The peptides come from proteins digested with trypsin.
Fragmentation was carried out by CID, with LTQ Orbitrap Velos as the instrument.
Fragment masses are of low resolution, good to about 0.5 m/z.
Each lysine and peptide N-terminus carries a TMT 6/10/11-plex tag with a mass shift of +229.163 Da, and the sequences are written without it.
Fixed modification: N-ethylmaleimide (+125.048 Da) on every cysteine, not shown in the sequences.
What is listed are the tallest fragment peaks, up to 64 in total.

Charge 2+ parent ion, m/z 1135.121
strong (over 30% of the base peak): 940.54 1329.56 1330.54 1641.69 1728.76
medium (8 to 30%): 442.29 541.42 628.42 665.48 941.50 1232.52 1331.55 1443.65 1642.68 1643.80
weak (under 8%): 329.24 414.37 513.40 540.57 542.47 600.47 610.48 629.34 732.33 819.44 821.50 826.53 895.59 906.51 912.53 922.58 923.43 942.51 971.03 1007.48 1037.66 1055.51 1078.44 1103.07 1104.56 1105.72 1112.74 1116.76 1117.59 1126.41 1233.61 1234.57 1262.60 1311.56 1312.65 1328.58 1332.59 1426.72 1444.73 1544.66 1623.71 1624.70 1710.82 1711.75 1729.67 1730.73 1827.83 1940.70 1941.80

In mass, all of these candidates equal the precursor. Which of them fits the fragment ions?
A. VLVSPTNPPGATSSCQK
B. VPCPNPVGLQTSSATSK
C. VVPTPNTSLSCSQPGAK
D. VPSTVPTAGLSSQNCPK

A = VLVSPTNPPGATSSCQK. Matching b and y ions: 24 for A, 4 for B, 5 for C and 6 for D.

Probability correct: 99%
Ions assigned: 329.24 [b1], 414.37 [a2], 442.29 [b2], 513.40 [a3], 541.42 [b3], 542.47 [b3 13C], 610.48 [b4-18], 628.42 [b4], 629.34 [b4 13C], 665.48 [y10(2+)], 732.33 [y3], 819.44 [y4], 821.50 [y13(2+)], 826.53 [b6], 906.51 [y5], 912.53 [a7], 922.58 [b7-18], 940.54 [b7], 941.50 [b7 13C], 971.03 [y16(2+)], 1007.48 [y6], 1037.66 [b8], 1078.44 [y7], 1232.52 [y9], 1233.61 [y9 13C], 1262.60 [b11], 1311.56 [y10-18], 1329.56 [y10], 1330.54 [y10 13C], 1426.72 [y11-17], 1443.65 [y11], 1444.73 [y11 13C], 1544.66 [y12], 1623.71 [y13-18], 1624.70 [y13-17], 1641.69 [y13], 1642.68 [y13 13C], 1710.82 [y14-18], 1728.76 [y14], 1729.67 [y14 13C], 1827.83 [y15]